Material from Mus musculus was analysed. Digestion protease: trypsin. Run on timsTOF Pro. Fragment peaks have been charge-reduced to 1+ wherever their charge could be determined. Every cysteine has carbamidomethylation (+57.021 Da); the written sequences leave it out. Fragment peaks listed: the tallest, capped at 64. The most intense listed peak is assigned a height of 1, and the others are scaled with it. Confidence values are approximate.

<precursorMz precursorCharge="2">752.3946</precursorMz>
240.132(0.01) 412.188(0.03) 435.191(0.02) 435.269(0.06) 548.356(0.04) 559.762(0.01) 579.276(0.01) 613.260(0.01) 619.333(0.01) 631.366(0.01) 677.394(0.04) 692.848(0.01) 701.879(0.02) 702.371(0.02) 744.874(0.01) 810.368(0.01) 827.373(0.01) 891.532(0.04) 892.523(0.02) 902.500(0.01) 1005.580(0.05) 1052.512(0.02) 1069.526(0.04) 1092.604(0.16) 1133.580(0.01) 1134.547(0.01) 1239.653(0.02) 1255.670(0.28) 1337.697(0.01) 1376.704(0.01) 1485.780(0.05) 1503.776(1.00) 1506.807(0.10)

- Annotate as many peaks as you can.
  y3 435.269
y4 548.356
y5 677.394
y6 891.532
y7 1005.580
y8 1092.604
y9 1255.670
y10 2+ 701.879
b3 412.188
b5 613.260
b8 1069.526
y9-H2O 2+ 619.333
b6-NH3 810.368
b8-NH3 1052.512
int(YSNK[hydroxyisobutyryl]) 579.276

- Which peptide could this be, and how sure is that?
  TFYSNK[hydroxyisobutyryl]EIFLR
Conf.: 90%
Next best: none found

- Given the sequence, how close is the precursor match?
  Calc. m/z 752.3957, error -1.5 ppm.